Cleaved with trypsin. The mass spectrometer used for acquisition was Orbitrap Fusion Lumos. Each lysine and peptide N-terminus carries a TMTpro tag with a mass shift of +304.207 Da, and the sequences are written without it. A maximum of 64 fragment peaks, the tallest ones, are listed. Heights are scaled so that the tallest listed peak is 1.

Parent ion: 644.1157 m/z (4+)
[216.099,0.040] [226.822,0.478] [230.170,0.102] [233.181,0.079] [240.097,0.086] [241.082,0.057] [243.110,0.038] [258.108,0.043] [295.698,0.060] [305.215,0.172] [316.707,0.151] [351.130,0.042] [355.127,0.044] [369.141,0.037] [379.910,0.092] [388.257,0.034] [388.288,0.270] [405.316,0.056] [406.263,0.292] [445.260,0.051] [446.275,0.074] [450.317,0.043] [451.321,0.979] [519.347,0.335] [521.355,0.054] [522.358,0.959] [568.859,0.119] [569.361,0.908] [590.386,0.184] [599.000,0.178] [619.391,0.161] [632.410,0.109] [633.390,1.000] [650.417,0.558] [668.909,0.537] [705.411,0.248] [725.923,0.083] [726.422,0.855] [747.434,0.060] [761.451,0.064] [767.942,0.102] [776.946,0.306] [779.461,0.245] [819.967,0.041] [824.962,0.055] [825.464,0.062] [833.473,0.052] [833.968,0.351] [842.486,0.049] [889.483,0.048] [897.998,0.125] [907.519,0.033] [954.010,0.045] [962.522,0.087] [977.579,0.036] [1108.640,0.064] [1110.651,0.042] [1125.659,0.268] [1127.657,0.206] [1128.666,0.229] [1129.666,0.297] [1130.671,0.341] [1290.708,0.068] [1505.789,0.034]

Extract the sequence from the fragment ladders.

Precursor record: m/z 644.1157 | charge 4+ | neutral mass 2572.434 Da.

y series | from C-terminus | start H2O + H+ (19.018):
y1 451.321: +432.303 = K(+304.21)
y2 522.358: +71.037 = A
y3 650.417: +128.059 = Q
y4 779.461: +129.044 = E
y5 907.519: +128.058 = Q
Step from the final y ion to the whole peptide (MH+): 1665.92 = a stretch of undetermined residues

b fragments, read from the N-terminus, starting with one proton (1.007):
b1 406.263: +405.256 = T with the terminal +304.21
b2 519.347: +113.084 = L/I
b3 590.386: +71.039 = A
b4 705.411: +115.025 = D

b 705.411 plus y 907.519 differs from the neutral mass plus two protons by 961.52 = a stretch of undetermined residues

Together the steps give TLAD(961.52 Da)QEQAK, with each open stretch written as its mass. I and L are not distinguished.

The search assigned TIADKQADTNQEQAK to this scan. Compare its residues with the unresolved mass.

The gap of 961.52 is K[TMTpro]QADTN, calculated 961.515.
Whole peptide: calculated 2572.428 Da, measured 2572.434.

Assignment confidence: 0.99
Assignments:
b6²⁺ 633.39
y1 451.32
y2 522.36
b5²⁺ 569.36
b8²⁺ 726.42
y3 650.42
b7²⁺ 668.91
b10²⁺ 833.97
b2 519.35
b9²⁺ 776.95
b1 406.26
b4 705.41
y4 779.46
b3 590.39
tag ion 305.22
b11²⁺ 898.00
y3-H2O 632.41
b9-H2O²⁺ 767.94
b12²⁺ 962.52
int(QE-H2O) 240.10
y4-H2O 761.45
b10-H2O²⁺+i 825.46
int(ADKQ) 747.43
b10-H2O²⁺ 824.96
y5-H2O²⁺ 445.26
b11-NH3²⁺ 889.48
b12-NH3²⁺ 954.01
int(QE) 258.11
int(TN) 216.10
int(NQ) 243.11
y5 907.52